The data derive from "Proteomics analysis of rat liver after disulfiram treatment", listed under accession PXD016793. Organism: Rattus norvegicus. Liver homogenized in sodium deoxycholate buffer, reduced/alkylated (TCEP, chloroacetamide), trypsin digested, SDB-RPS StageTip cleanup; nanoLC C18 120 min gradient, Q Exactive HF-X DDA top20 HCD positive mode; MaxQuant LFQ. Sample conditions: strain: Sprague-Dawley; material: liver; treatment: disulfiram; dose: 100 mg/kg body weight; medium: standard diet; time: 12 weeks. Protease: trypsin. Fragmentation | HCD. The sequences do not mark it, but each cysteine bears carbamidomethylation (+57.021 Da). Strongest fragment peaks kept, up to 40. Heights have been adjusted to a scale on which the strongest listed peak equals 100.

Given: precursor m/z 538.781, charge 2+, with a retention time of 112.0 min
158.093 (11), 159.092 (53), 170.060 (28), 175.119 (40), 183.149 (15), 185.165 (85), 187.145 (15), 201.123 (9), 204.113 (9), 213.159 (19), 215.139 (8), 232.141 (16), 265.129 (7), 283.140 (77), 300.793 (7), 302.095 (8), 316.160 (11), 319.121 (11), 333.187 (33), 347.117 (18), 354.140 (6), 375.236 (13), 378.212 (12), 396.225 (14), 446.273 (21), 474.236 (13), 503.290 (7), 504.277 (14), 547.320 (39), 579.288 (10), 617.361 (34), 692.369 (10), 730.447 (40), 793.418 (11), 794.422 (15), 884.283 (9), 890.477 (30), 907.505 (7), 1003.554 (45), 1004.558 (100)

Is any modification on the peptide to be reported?
Nope.

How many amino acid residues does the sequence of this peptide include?
Peptide length = 8 residues.

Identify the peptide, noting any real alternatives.
WCILESIR
Estimated confidence: 99%

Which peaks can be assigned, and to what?
159.092 = immonium W | 730.447 = y6+ | 175.119 = y1+ | 617.361 = y5+ | 890.477 = y7+ | 347.117 = b2+ | 504.277 = y4+ | 375.236 = y3+ | 158.093 = y1-NH3+ | 319.121 = a2+

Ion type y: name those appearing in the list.
y1, y3, y4, y5, y6 and y7.